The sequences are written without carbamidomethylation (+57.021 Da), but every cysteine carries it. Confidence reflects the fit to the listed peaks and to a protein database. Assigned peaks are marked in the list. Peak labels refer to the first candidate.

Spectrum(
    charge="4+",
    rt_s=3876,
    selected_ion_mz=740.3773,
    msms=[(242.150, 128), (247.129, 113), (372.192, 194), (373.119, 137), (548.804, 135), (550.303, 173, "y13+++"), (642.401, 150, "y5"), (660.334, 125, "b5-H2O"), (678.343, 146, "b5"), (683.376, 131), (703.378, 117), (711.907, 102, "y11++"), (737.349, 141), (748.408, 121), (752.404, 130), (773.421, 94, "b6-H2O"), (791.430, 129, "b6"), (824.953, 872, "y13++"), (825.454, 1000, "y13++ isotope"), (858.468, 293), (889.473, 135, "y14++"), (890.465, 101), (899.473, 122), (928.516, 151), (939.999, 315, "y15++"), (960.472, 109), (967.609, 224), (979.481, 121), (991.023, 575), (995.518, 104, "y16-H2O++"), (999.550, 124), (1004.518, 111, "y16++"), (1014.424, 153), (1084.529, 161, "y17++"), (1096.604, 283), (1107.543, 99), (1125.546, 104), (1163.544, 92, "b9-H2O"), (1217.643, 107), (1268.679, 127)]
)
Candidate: (+43.01)-KLEYTICETEPEQPVRHYPLWVK (fairly confident, 90%)
Calculated mass: 2957.4746 Da | Neutral mass: 2957.480 Da | Residues whose order the peaks leave open: K1-T5, P11-E12, Q13-Y18, P19-K23

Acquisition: This one is from Homo sapiens. Experimental condition: strain: U2OS; treatment: hydroxyurea; time: 24 h; extract: His10-SUMO-2 conjugate purification (denaturing). Enzyme used for proteolysis: trypsin. The peptide ions were fragmented by HCD.